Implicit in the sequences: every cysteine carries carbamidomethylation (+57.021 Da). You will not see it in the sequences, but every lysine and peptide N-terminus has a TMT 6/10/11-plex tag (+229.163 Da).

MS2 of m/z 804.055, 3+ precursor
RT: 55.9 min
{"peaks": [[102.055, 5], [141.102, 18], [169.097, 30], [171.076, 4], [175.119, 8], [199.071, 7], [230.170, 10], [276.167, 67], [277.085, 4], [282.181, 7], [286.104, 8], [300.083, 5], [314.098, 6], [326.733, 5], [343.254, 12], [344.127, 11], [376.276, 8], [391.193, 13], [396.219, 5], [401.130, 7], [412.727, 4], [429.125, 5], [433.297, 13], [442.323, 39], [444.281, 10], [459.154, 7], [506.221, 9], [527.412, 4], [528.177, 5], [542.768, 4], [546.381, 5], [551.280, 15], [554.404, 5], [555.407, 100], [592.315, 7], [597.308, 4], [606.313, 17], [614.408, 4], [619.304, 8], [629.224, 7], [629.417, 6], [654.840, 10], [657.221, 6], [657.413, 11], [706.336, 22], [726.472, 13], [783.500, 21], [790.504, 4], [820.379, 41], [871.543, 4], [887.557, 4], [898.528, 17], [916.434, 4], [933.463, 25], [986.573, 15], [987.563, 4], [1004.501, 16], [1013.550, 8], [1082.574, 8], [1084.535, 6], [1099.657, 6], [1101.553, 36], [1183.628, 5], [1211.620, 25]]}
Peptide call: LVLPMDDS(ph)EPALNSLDDTR
Est. probability: 99%
Modifications: phosphorylation on S8
Intensity explained: 72%
Bonds covered: 16 of 18
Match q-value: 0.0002
Protein: Sodium/hydrogen exchanger 6 (Slc9a6, A1L3P4)
Protein positions: 680-698
Species: Mus musculus
Measured neutral mass: 2409.143 Da
Order not fixed by the main ion series: P4-M5, S8-E9
Peak identities: 175.119 y1 | 276.167 y2 | 391.193 y3 | 506.221 y4 | 619.304 y5 | 706.336 y6 | 820.379 y7 | 933.463 y8 | 1004.501 y9 | 1101.553 y10 | 551.280 y10²⁺ | 343.254 b1 | 442.323 b2 | 555.407 b3 | 783.500 b5 | 898.528 b6 | 1013.550 b7 | 916.434 y8-NH3 | 1084.535 y10-NH3 | 542.768 y10-NH3²⁺ | 1082.574 b8-H3PO4 | 1211.620 b9-H3PO4 | 527.412 a3 | 141.102 internal PA-CO | 169.097 internal PA | 282.181 internal PAL | 344.127 internal PMD | 459.154 internal PMDD | 102.055 immonium E | 230.170 whole tag

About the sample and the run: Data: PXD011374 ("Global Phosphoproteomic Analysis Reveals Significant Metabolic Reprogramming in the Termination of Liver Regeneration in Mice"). Species of origin: Mus musculus. Liver lysed in 8 M urea, reduced, alkylated and trypsin-digested. Peptides TMT-labelled and pooled, fractionated by high-pH reverse-phase HPLC into 12 fractions, IMAC phosphopeptide enrichment, then LC-MS/MS on a Q Exactive Plus. Sample conditions: material: liver; extract: phosphopeptides (IMAC enrichment). enzyme=trypsin. How were the spectra acquired? On Q Exactive Plus, using HCD.